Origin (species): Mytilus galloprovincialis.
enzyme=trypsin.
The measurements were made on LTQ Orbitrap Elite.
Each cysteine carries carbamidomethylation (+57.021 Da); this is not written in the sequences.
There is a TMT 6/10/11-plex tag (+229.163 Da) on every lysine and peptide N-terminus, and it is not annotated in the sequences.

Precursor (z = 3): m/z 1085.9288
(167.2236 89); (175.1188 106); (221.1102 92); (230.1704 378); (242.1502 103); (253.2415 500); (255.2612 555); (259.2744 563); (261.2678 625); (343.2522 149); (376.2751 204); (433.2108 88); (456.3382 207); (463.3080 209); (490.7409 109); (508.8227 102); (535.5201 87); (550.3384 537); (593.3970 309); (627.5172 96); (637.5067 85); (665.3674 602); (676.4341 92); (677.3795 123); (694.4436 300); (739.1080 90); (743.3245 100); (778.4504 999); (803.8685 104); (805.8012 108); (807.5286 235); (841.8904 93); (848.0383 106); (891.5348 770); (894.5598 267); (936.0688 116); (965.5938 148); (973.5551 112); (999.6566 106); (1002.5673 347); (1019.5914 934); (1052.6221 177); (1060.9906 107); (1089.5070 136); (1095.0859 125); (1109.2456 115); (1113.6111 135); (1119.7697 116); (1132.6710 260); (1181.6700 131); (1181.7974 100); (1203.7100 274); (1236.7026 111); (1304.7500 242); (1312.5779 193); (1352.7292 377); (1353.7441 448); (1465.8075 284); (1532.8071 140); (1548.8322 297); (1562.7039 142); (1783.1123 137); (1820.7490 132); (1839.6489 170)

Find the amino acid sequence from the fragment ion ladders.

Taking the precursor at m/z 1085.9288 with its charge of 3+, we get a neutral mass of 3254.765 Da.

y ladder from the C-terminus, baseline water + proton = 19.018:
y1 376.2751: +357.2573 = K(+229.16)
y2 463.3080: +87.0329 = S
y3 550.3384: +87.0304 = S
y4 665.3674: +115.0290 = D
y5 778.4504: +113.0830 = L/I
y6 891.5348: +113.0844 = L/I
y7 1019.5914: +128.0566 = Q
y8 1132.6710: +113.0796 = L/I
y9 1203.7100: +71.0390 = A
y10 1304.7500: +101.0400 = T
y12 1548.8322: +244.0822 = tentatively D + E, or M(+15.99) + P, order unknown
Going from the last y ion to the whole peptide (MH+): 1706.94 = a gap, left open

b series, read from the N-terminus, starting from a proton (1.007):
b1 343.2522: +342.2449 = L/I with the terminal +229.16
b2 456.3382: +113.0860 = L/I
b3 593.3970: +137.0588 = H
b4 694.4436: +101.0466 = T
b5 807.5286: +113.0850 = L/I
b6 894.5598: +87.0312 = S
b7 965.5938: +71.0340 = A
b8 1052.6221: +87.0283 = S
b9 1181.6700: +129.0479 = E
b11 1352.7292: +171.0592 = tentatively G + N, order unknown
b12 1465.8075: +113.0783 = L/I

The complement of y 1548.8322 lies 242.14 from b 1465.8075: tentatively E + L/I, order unknown

From these steps alone: LLHTLSASE[171.0592 Da]L[242.14 Da][244.0822 Da]TALQLLDSSK. Each L may be isoleucine.

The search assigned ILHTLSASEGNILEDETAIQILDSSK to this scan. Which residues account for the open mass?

171.0592: GN, 171.064 by calculation
242.14: LE, 242.127 by calculation
244.0822: DE, 244.070 by calculation
Peptide mass: 3254.765 Da (calculated).

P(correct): 0.99
Fragment assignments: 230.1704 cleaved tag; 242.1502 internal-IQ; 343.2522 b1+; 376.2751 y1+; 456.3382 b2+; 463.3080 y2+; 550.3384 y3+; 593.3970 b3+; 665.3674 y4+; 676.4341 b4-H2O+; 694.4436 b4+; 778.4504 y5+; 807.5286 b5+; 891.5348 y6+; 894.5598 b6+; 965.5938 b7+; 1002.5673 y7-NH3+; 1019.5914 y7+; 1052.6221 b8+; 1132.6710 y8+; 1181.6700 b9+; 1203.7100 y9+; 1304.7500 y10+; 1352.7292 b11+; 1353.7441 b11+ isotope; 1465.8075 b12+; 1548.8322 y12+